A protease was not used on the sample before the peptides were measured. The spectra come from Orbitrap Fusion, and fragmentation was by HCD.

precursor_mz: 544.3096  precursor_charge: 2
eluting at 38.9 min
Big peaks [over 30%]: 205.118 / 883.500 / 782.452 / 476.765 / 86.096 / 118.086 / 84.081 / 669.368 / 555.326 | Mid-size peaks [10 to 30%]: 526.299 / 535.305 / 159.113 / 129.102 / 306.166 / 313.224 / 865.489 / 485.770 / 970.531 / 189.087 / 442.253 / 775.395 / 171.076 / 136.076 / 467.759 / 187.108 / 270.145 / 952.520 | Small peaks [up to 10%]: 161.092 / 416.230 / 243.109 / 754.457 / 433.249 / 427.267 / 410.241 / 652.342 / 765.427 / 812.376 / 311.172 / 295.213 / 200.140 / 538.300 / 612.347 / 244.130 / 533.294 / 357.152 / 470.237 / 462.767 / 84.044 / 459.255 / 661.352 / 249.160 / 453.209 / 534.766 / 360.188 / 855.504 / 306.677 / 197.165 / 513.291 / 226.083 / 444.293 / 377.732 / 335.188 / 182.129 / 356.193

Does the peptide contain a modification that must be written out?
No reportable modification.

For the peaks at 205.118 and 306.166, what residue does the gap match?
They sit 101.048 apart, and that matches threonine (T) (residue mass 101.048).

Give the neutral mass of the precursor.
Subtract 1.00728 from the m/z and multiply the result by 2: 1086.605 Da.

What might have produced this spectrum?
1) KAINQGGLTSV 99%

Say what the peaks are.
y1 118.086; y2 205.118; y3 306.166; y6 533.294; y7 661.352; y8 775.395; b2 200.140; b3 313.224; b4 427.267; b5 555.326; b6 612.347; b6^2+ 306.677; b7 669.368; b7^2+ 335.188; b8 782.452; b9 883.500; b9^2+ 442.253; b10 970.531; b10^2+ 485.770; y2-H2O 187.108; b2-H2O 182.129; b3-H2O 295.213; b4-NH3 410.241; b5-NH3 538.300; b7-NH3 652.342; b8-NH3 765.427; b9-H2O 865.489; b9-H2O^2+ 433.249; b10-H2O 952.520; b10-H2O^2+ 476.765; a8 754.457; a9 855.504; precursor-H2O^2+ 535.305; int. TS-CO 161.092; int. TS-H2O 171.076; int. TS 189.087; int. NQ 243.109; int. INQ 356.193; int. NQGG 357.152; Q-NH3 immonium 84.044; K-NH3 immonium 84.081; L/I immonium 86.096

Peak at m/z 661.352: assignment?
The peak at m/z 661.352 is the ion y7, which here means the last 7 residues (QGGLTSV), charge 1+.